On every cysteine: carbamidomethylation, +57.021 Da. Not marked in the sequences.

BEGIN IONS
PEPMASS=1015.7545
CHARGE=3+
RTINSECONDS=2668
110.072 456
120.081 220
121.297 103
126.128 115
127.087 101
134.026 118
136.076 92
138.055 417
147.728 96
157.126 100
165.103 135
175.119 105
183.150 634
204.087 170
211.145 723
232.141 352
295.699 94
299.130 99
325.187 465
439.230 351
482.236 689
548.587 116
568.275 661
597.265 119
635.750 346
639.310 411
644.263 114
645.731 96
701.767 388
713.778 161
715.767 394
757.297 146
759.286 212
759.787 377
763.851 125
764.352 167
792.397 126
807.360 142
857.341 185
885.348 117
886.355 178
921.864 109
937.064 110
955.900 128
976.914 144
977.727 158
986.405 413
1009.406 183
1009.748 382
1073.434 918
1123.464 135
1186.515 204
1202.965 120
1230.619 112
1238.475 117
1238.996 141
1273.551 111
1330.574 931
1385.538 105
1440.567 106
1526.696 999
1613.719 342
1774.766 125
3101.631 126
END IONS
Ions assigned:
ion	m/z
y14	1526.696
y12	1330.574
y9	1073.434
y4	482.236
immonium H	110.072
y8	986.405
parent-H2O^3+	1009.748
y2	232.141
y15	1613.719
y10	1186.515
y14^2+ isotope	764.352
y6	757.297
y15^2+	807.360
y17^2+	955.900
y14^2+	763.851
y21^2+	1202.965
y5	597.265
y7	885.348
y22^2+	1238.475
y11	1273.551
y1	175.119
y5^2+	299.130
immonium Y	136.076
Candidate sequences:
1) (+42.01)-LGNNEACSSCHCSPVGSLSTQCDSYGR (prob. 0.90)
Elemental formula: C118H185N39O48S4 | Calculated mass: 3044.2117 Da | Bonds covered: 16 of 26 | From protein: Laminin subunit gamma-1 (LAMC1, P11047) | Order not fixed by the main ion series: L1-E5, C7-C10, H11-C12, P14-V15, S24-Y25

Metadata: The sample material stems from Homo sapiens. Sample details: material: kidney tissue; method: LC-MS/MS, Q Exactive HF. The digestion used trypsin. Fragmentation by HCD.